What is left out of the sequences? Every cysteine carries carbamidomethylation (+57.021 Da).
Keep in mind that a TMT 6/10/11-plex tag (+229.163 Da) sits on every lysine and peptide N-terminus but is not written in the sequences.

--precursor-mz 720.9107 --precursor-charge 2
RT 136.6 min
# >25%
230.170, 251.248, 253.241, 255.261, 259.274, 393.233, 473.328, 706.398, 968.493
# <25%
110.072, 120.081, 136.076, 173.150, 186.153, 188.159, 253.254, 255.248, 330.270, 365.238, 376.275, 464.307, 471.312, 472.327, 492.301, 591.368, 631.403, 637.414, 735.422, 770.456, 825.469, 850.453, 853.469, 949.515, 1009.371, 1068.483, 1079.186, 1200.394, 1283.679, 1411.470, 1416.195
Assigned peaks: y1 (376.275), y2 (473.328), y4 (735.422), y5 (850.453), y6 (949.515), b1 (393.233), b2 (492.301), b3 (591.368), b4 (706.398), b5 (853.469), b6 (968.493), a1 (365.238), a2 (464.307), a5 (825.469), imm(F) (120.081), imm(Y) (136.076), whole tag (230.170)
Peptide call: YVVDFDPK, near certain
Theoretical neutral mass: 1439.8066 Da; Share of listed intensity explained: 55%; Cleavages seen: 7 of 7; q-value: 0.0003; Order taken from the database: none

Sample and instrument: The sample analysed here came from Mytilus galloprovincialis. Experimental condition: run type: fraction series; material: gills; mixed conditions: control, solvent control (acetone) and TDCPP 10 µg/L at 7 and 28 days; extract: high pH reversed-phase peptide fraction; fraction: fraction 4. Proteins were digested with trypsin. The measurements were made on LTQ Orbitrap Elite.